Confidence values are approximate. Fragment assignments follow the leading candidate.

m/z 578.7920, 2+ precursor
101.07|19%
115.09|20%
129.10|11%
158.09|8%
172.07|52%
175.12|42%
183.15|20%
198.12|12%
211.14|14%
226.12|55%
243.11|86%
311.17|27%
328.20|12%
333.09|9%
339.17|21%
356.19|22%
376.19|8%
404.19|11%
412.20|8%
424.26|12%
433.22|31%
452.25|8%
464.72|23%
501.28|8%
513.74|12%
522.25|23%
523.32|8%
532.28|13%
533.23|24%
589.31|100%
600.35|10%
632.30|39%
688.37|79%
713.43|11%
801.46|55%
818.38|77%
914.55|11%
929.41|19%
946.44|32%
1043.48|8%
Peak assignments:
101.07,imm. Q
158.09,y1-17
175.12,y1
183.15,a2
211.14,b2
404.19,y3
412.20,internal-PQW
464.72,y7-18^2
513.74,y8-17^2
522.25,y8^2
533.23,y4
632.30,y5
818.38,y6
929.41,y7-17
946.44,y7
ID: LPQWVENDR
Confidence: 99%
PTMs: none | Calculated mass: 1155.5673 Da | Share of listed intensity explained: 35% | Bond coverage: 7 of 8 | Species: Chlamydomonas reinhardtii
Likely co-fragmented peptide: GNALLVGVGGSGR (2+, m/z 578.83): b2 172.07, b3 243.11, b4 356.19, y4 376.19, y5 433.22, y6 532.28, y7 589.31, y8 688.37, y9 801.46, y10 914.55

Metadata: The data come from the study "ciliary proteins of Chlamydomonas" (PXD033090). This one is from Chlamydomonas reinhardtii. Sample details: strain: 21gr (CC-1690, mt+); genotype: wild type; material: cilia. Proteins were digested with trypsin. How were the spectra acquired? On Q Exactive HF, using HCD.